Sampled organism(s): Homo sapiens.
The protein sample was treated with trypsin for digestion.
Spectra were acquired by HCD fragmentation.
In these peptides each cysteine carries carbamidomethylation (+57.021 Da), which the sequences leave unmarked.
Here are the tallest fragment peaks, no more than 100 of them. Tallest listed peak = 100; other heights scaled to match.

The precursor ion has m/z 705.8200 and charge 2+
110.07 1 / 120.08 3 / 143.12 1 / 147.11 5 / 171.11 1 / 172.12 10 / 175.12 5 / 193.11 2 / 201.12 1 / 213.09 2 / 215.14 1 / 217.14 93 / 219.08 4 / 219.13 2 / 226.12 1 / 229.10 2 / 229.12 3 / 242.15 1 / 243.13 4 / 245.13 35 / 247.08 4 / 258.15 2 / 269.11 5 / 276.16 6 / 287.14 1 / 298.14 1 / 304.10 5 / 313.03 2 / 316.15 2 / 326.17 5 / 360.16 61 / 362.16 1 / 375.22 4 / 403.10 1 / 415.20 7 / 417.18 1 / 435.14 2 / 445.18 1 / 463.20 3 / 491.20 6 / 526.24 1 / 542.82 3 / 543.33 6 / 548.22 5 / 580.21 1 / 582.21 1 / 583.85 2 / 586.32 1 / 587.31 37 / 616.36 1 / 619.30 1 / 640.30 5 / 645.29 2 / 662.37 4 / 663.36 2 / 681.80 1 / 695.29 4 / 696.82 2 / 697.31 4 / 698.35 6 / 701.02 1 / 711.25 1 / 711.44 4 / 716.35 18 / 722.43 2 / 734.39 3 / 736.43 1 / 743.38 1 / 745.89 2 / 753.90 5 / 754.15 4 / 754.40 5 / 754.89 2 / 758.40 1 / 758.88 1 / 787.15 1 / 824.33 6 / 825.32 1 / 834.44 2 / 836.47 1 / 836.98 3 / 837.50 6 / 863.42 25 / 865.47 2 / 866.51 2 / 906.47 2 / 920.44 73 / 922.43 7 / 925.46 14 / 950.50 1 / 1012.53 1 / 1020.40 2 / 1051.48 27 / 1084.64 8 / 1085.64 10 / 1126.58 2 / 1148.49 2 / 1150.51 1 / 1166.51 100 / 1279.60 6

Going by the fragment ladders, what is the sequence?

The precursor appears at m/z 705.8200 with charge 2+; its neutral mass is 1409.625 Da.

Beginning at water plus a proton (19.018), read the y ions from the C-terminus:
y1 147.11: +128.09 = K
y2 276.16: +129.05 = perhaps E
y3 375.22: +99.06 = V
y5 587.31: +212.09 = possibly D + P (order not shown)
y6 716.35: +129.04 = E
y7 863.42: +147.07 = F
y8 920.44: +57.02 = G
y9 1051.48: +131.04 = M
y10 1166.51: +115.03 = D
y11 1279.60: +113.09 = L/I
MH+ exceeds the last y ion by 131.03, corresponding to M

b ladder, starting at 1.007 for a proton, read from the N-terminus:
b2 245.13: +244.12 = possibly F + P, or L/I + M (order not shown)
b3 360.16: +115.03 = D
b4 491.20: +131.04 = M
b5 548.22: +57.02 = G
b6 695.29: +147.07 = F
b7 824.33: +129.04 = E

Result: MLDMGFE{212.09}V{129.05}K, incomplete where a mass is shown. Mass does not tell L from I, so L stands for either.

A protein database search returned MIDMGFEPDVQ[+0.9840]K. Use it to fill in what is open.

- PD: calculated 212.080, observed 212.09
- Q[+0.9840]: calculated 129.043, observed 129.05
Its calculated mass is 1409.621 Da, and the precursor gives 1409.625.

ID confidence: very strong, 99%
Explained peaks:
  120.08 immonium F
  147.11 y1
  201.12 int. ID-28
  213.09 int. PD
  217.14 a2
  219.08 int. DM-28
  229.12 int. ID
  245.13 b2
  247.08 int. DM
  258.15 y2-18
  276.16 y2
  304.10 int. DMG
  360.16 b3
  375.22 y3
  417.18 int. IDMG
  463.20 a4
  491.20 b4
  526.24 y9^2
  548.22 b5
  587.31 y5
  640.30 y11^2
  695.29 b6
  696.82 precursor-18^2
  697.31 precursor-17^2
  716.35 y6
  824.33 b7
  863.42 y7
  920.44 y8
  1051.48 y9
  1148.49 y10-18
  1166.51 y10
  1279.60 y11